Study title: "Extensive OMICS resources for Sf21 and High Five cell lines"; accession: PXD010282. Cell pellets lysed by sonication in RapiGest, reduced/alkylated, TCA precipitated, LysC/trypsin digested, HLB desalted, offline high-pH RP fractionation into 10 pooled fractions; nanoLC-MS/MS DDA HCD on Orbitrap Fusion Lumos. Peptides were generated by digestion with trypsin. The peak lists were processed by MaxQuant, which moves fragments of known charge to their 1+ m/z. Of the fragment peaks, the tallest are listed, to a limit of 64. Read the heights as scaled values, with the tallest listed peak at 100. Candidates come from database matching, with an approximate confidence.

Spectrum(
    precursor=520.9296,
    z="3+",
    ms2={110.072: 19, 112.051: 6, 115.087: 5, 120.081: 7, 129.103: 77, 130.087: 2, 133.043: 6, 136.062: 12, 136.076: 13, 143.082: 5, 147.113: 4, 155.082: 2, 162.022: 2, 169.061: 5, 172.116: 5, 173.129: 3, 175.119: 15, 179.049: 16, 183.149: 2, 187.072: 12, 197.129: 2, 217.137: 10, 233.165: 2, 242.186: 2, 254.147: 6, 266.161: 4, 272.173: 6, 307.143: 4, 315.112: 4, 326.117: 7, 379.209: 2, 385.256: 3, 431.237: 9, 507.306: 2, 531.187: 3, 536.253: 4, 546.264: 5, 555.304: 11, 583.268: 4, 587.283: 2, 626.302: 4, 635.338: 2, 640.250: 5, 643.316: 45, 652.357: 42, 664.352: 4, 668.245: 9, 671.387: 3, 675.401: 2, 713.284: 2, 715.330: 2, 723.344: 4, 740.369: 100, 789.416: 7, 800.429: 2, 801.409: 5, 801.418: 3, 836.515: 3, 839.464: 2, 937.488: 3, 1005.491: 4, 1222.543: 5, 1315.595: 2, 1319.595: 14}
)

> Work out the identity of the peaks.
  110.072 immonium H
  133.043 immonium C(cam)
  175.119 y1
  242.186 b2
  272.173 y2
  315.112 int PGC[Carbamidomethyl]
  531.187 int PGC[Carbamidomethyl]SE
  555.304 y4
  583.268 y9^2
  626.302 b6-NH3
  652.357 y5
  668.245 int PGC[Carbamidomethyl]SEH
  789.416 y6
  1005.491 y8
  1222.543 y10
  1319.595 y11

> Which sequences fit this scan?
#1 IKPGC[Carbamidomethyl]SEHPPWPR (prob. 99%)

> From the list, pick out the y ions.
y1, y2, y4, y5, y6, y8, y9, y10 and y11.

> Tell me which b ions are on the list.
b2.

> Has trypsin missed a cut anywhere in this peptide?
The peptide contains none.

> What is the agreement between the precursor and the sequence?
The theoretical value, m/z 520.9295, yields a relative error of +0.2 ppm.